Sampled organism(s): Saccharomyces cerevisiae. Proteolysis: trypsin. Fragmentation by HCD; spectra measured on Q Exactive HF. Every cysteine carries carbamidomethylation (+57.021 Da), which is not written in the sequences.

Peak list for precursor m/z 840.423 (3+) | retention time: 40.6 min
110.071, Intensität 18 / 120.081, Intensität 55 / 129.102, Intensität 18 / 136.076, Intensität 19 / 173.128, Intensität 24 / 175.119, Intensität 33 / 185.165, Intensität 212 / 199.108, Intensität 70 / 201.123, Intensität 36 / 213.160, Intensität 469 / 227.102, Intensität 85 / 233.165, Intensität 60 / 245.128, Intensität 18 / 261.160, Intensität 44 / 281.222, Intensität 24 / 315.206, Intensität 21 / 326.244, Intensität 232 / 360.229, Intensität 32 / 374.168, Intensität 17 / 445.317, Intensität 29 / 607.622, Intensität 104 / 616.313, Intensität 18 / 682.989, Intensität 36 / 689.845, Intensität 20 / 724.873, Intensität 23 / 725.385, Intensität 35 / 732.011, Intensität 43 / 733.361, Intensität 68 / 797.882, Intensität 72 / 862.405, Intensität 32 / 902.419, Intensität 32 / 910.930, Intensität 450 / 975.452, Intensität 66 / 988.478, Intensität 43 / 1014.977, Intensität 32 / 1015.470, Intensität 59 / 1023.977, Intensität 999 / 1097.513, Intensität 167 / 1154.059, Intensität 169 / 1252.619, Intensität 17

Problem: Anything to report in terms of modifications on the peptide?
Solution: No, nothing to report.

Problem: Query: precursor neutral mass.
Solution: The expression (m/z − 1.00728) × 3 evaluates to 2518.247 Da.

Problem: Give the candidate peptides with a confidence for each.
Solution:
- IVLFPEPEESFSRPQSAQSQSR: 99%

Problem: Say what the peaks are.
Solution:
m/z 175.119: y1
m/z 988.478: y9
m/z 616.313: y11(2+)
m/z 689.845: y12(2+)
m/z 733.361: y13(2+)
m/z 797.882: y14(2+)
m/z 862.405: y15(2+)
m/z 910.930: y16(2+)
m/z 975.452: y17(2+)
m/z 1023.977: y18(2+)
m/z 1097.513: y19(2+)
m/z 732.011: y19(3+)
m/z 1154.059: y20(2+)
m/z 213.160: b2
m/z 326.244: b3
m/z 902.419: y16-NH3(2+)
m/z 1014.977: y18-H2O(2+)
m/z 1015.470: y18-NH3(2+)
m/z 185.165: a2
m/z 199.108: PE-CO internal
m/z 227.102: PE internal
m/z 233.165: LF-CO internal
m/z 245.128: FP internal
m/z 261.160: LF internal
m/z 360.229: VLF internal
m/z 374.168: SAQS internal
m/z 120.081: imm F